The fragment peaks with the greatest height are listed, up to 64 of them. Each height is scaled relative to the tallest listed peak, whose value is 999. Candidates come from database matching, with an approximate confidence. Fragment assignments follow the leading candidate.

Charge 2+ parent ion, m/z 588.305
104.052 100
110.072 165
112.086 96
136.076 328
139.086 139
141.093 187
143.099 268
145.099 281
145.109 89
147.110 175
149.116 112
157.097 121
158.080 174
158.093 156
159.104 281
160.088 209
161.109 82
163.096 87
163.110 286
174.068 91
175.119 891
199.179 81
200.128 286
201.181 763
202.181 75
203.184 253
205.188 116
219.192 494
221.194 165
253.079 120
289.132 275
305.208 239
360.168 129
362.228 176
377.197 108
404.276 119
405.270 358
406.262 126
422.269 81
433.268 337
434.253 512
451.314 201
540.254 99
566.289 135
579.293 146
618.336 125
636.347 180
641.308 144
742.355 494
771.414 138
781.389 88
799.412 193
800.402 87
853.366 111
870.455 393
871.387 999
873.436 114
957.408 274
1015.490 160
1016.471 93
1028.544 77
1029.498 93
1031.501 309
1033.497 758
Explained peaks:
- y1, 175.12
- y3, 377.20
- y4, 540.25
- y5, 641.31
- y6, 742.36
- b1, 434.25
- b3, 636.35
- b4, 799.41
- b5, 870.46
- y1-NH3, 158.09
- y2-NH3, 289.13
- y3-NH3, 360.17
- b3-H2O, 618.34
- a1, 406.26
- a4, 771.41
- immonium M, 104.05
- immonium R-NH3, 112.09
- immonium Y, 136.08
Best hit: [iTRAQ8plex]-ETTYAMR (99%)
Monoisotopic mass: 1174.5959 Da | Matched intensity: 31% | Cleavages seen: 6 of 6 | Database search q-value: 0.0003 | Measured neutral mass: 1174.595 Da

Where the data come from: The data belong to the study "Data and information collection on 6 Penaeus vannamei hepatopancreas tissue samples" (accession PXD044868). In terms of species, the sample is from Penaeus vannamei. Sample conditions: material: hepatopancreas; treatment: white spot syndrome virus infection; time: 12 h post infection. The enzyme used for digestion was trypsin. Mass spectrometer used: Q Exactive HF.